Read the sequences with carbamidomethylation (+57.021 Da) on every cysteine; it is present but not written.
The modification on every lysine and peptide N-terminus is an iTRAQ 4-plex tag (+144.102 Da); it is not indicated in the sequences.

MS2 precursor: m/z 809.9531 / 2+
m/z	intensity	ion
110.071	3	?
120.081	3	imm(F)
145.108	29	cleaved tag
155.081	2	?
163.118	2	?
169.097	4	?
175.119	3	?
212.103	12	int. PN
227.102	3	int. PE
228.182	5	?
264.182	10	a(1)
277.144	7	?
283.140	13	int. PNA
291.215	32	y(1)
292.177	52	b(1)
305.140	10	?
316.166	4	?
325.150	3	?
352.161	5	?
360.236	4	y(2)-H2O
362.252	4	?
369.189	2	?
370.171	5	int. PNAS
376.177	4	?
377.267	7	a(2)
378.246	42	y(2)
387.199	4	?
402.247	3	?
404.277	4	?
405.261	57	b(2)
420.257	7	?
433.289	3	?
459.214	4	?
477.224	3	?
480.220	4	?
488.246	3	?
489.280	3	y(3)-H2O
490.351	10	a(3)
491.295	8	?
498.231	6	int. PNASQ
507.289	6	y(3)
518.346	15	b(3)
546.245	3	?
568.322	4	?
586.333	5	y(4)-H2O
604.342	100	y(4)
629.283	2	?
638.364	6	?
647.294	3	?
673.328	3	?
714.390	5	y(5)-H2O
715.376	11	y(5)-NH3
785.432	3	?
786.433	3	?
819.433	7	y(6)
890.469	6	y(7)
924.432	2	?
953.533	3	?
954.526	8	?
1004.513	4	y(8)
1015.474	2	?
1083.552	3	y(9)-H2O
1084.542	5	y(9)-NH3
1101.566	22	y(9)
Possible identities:
* FLIPNASQPESK [99%]
Modified residues: only the fixed ones; Elemental formula: C68[13C]6H119N17[15N]2O21; Error: -3.3 ppm; Bonds covered: 10 of 11; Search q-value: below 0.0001; Protein: 14-3-3 protein zeta/delta (Ywhaz, P63101); Organism: Mus musculus; Order not shown by the fragments: S7-Q8

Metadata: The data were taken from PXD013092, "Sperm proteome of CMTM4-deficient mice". The origin of the sample is Mus musculus. Experimental condition: material: sperm; itraq mix: Cmtm4 knockout and wild type. Peptides were produced with trypsin as the protease. Spectra were acquired on Q Exactive.